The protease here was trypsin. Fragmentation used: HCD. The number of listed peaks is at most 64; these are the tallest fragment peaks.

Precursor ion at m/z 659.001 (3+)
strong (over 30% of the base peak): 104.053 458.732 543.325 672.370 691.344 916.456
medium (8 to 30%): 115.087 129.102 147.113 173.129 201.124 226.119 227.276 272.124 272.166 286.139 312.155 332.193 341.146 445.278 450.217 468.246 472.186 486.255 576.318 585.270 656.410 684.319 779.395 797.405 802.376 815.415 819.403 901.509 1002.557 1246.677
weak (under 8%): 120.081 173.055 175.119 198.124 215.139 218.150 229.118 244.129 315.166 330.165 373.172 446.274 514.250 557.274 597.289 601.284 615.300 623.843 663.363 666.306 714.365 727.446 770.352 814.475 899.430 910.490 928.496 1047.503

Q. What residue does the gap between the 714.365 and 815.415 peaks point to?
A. The step is 101.050; threonine (T) has residue mass 101.048 and matches it.

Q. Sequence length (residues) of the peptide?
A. Number of residues: 18.

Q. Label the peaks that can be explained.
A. 147.11 [y(1)], 218.15 [y(2)], 332.19 [y(3)], 445.28 [y(4)], 576.32 [y(5)], 691.34 [y(6)], 819.40 [y(7)], 916.46 [y(8)], 458.73 [y(8)++], 1047.50 [y(9)], 201.12 [b(2)], 486.26 [b(5)], 714.37 [b(7)], 815.42 [b(8)], 928.50 [b(9)], 129.10 [y(1)-H2O], 315.17 [y(3)-NH3], 802.38 [y(7)-NH3], 899.43 [y(8)-NH3], 450.22 [y(8)-NH3++], 468.25 [b(5)-H2O], 797.41 [b(8)-H2O], 910.49 [b(9)-H2O], 173.13 [a(2)], 173.06 [GD internal], 198.12 [PQ-CO internal], 215.14 [TL internal], 226.12 [PQ internal], 229.12 [DL internal], 286.14 [LGD internal], 312.16 [LDT-H2O internal], 330.17 [LDT internal], 341.15 [PQD internal], 373.17 [SLGD internal], 472.19 [MPQD internal], 585.27 [PQDMI internal], 104.05 [imm M]

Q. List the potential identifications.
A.
* LSLGDLDTLMPQDMINAK (confident)

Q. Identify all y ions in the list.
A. y1, y2, y3, y4, y5, y6, y7, y8 and y9.